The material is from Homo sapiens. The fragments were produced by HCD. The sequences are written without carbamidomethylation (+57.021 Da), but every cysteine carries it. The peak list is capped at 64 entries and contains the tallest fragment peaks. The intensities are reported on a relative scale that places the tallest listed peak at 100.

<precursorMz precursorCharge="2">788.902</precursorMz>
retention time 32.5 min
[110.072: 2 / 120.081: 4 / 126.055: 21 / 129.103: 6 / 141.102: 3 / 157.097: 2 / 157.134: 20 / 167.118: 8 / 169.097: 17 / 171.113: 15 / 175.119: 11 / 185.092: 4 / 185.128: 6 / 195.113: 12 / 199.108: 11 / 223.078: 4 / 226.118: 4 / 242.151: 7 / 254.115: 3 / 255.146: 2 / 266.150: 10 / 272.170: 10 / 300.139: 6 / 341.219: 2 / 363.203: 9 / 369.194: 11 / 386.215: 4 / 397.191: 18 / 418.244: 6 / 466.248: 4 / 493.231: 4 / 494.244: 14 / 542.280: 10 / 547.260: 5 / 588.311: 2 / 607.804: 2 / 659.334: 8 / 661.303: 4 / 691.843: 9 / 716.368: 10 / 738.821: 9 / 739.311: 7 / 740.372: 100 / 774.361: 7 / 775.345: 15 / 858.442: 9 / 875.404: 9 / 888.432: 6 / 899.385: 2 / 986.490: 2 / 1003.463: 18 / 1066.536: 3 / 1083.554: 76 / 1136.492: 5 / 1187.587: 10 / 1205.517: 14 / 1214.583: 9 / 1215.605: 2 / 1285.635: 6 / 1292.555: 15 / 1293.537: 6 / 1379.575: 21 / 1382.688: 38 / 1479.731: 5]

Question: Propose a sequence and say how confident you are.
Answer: PPPAMPQAAGAGGPTTR
Match confidence: 0.99
Next best: none

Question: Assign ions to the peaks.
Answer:
- PA-CO internal, 141.10
- a2, 167.12
- PA internal, 169.10
- PT-CO internal, 171.11
- y1, 175.12
- b2, 195.11
- PT internal, 199.11
- PQ internal, 226.12
- PPA internal, 266.15
- PAM internal, 300.14
- b4, 363.20
- PPAM internal, 397.19
- a5, 466.25
- b5, 494.24
- y12 2+, 542.28
- y6, 588.31
- y13 2+, 607.80
- y15 2+, 691.84
- y8, 716.37
- y16 2+, 740.37
- y10, 858.44
- y11, 986.49
- y12-NH3, 1066.54
- y12, 1083.55
- y13, 1214.58
- y14, 1285.64
- y15, 1382.69
- y16, 1479.73

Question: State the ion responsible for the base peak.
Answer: You are looking at y16 2+ at m/z 740.372, which corresponds to the last 16 residues (PPAMPQAAGAGGPTTR), charge 2+.

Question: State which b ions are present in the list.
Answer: b2, b4 and b5.